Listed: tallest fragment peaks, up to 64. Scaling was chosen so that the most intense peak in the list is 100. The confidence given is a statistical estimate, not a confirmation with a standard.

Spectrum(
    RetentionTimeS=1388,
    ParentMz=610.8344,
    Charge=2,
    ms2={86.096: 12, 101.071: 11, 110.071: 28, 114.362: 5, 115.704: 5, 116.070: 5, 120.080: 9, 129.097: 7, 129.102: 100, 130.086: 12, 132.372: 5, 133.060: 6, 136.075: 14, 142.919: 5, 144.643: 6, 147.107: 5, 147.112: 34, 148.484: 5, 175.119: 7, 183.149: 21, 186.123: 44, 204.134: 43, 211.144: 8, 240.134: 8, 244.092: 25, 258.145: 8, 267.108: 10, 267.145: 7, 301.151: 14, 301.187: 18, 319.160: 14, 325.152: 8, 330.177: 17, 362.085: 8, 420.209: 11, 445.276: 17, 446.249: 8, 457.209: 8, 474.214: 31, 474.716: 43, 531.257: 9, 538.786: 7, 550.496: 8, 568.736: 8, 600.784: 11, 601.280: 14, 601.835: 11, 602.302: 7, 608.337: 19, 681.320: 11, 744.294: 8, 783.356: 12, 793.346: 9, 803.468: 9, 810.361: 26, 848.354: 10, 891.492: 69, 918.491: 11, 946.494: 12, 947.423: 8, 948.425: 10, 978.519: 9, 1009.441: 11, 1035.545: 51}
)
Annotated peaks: 86.096 [imm(L/I)], 101.071 [imm(Q)], 129.102 [y1-H2O], 130.086 [y1-NH3], 136.075 [imm(Y)], 147.112 [y1], 186.123 [b2], 258.145 [y2-NH3], 330.177 [b4], 445.276 [y4], 446.249 [y8++], 601.835 [precursor-H2O++], 608.337 [y5], 891.492 [y8], 946.494 [b10], 978.519 [y9], 1035.545 [y10]
Suggested sequence: GKGSPSVYGIQK
Confidence: high
Alternatives: none in contention
Chemical formula: C54H89N15O17 | Error: -1.5 ppm | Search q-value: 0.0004

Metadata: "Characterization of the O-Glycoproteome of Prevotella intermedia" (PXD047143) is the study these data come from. This sample is of Prevotella intermedia ATCC 25611 = DSM 20706 origin. Recorded for this sample: strain: ATCC 25611. The peptides come from proteins digested with trypsin. Instrument = Orbitrap Fusion Lumos.